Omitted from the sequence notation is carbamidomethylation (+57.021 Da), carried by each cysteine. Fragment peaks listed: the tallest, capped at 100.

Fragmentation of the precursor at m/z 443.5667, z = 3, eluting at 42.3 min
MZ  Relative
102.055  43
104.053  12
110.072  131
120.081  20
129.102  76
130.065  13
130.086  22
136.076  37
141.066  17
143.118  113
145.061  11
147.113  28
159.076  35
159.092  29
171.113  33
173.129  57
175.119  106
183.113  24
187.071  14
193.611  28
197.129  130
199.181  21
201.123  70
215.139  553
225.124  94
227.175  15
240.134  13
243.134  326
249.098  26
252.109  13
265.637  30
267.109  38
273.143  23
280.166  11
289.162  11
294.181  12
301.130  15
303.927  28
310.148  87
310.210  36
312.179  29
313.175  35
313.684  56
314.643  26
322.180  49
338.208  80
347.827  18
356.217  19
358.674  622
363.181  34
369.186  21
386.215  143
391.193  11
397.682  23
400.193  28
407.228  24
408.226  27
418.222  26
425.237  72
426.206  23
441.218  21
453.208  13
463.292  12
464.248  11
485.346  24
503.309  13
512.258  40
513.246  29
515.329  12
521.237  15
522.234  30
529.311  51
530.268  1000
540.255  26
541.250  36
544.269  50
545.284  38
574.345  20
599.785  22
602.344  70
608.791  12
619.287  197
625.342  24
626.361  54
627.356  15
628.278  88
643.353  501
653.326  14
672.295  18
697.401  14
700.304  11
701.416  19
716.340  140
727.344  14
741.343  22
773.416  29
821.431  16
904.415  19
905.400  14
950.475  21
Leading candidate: RGFGIAVSGGHDR
Conf.: 0.90
Competing matches: none
Formula: C56H89N21O17 | Calculated mass: 1327.6745 Da | Error: +2.8 ppm | Matched intensity: 11% | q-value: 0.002 | Source protein: Tight junction protein ZO-3 (Tjp3, Q9QXY1) | Observed mass: 1327.678 Da
Marked peaks:
175.119 y1
541.250 y5
628.278 y6
314.643 y6 2+
727.344 y7
418.222 b4
602.344 b6
701.416 b7
950.475 y10-H2O
386.215 b8-NH3 2+
574.345 a6
110.072 imm H
120.081 imm F

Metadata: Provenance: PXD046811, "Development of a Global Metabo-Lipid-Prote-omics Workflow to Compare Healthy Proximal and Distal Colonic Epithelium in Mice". Sample from Mus musculus. Sample details: genotype: wild type; health: healthy. The proteins underwent trypsin digestion. Acquisition: HCD on Q Exactive HF-X.